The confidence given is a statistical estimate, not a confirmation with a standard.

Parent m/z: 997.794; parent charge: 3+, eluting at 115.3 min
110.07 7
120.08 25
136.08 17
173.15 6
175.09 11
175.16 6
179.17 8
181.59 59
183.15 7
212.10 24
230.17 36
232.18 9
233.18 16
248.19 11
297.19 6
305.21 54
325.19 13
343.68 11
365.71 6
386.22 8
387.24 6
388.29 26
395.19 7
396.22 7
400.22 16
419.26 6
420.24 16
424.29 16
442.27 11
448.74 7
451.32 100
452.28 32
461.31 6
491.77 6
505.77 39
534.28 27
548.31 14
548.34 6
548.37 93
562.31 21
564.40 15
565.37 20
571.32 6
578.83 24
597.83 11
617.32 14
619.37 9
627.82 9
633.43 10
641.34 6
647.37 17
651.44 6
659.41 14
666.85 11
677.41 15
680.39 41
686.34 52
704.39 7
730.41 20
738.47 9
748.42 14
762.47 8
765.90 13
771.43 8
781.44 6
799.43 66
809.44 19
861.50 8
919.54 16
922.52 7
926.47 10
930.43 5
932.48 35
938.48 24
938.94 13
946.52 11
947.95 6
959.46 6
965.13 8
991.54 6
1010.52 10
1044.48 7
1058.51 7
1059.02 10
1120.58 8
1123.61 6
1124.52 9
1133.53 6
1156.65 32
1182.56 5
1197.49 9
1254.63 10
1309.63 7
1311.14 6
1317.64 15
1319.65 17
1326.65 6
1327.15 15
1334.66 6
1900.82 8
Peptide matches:
1) [+304.2071]-FLDEIS[+79.9663]EANRS[+79.9663]AC[+57.0215]DLEEPK[+304.2071], probability 0.99
PTMs: a TMTpro tag on the N-terminus, phosphorylation on S6, phosphorylation on S11, carbamidomethylation on C13 and a TMTpro tag on K19
Formula: C109[13C]14H199N27[15N]4O48P2S
Theoretical neutral mass: 2990.3631 Da
Matched intensity: 31%
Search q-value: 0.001
Protein match: BSD-domain protein, putative (PF3D7_0914900, Q8I303)
Organism: Plasmodium falciparum
Measured neutral mass: 2990.360 Da
Residues whose order the peaks leave open: S6-D14, L15-E16
Identified fragments: 120.08 F immonium, 305.21 whole tag, 424.29 a1, 451.32 y1, 452.28 b1, 548.37 y2, 565.37 b2, 659.41 y3-18, 677.41 y3, 680.39 b3, 781.44 a4, 809.44 b4, 919.54 y5, 922.52 b5, 965.13 parent-98^3+, 991.54 b6-98, 1044.48 b15-98^2+, 1120.58 b7-98, 1334.66 y9-98

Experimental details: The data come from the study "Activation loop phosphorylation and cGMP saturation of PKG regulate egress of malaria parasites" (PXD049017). Taxon: Plasmodium falciparum 3D7. The sample: strain: 3D7; material: schizonts; treatment: compound 2 for 2 h then washout for 15 min; extract: phosphopeptides (SMOAC TiO2 and Fe-NTA), high pH reversed-phase fraction; tmt mix: PKG-GFP control, pkg T695A and pkg T695E lines (rapamycin treated), 3 biological x 2 technical replicates; fraction: 4. Protease: trypsin. Instrument: Orbitrap Eclipse (fragmentation by HCD).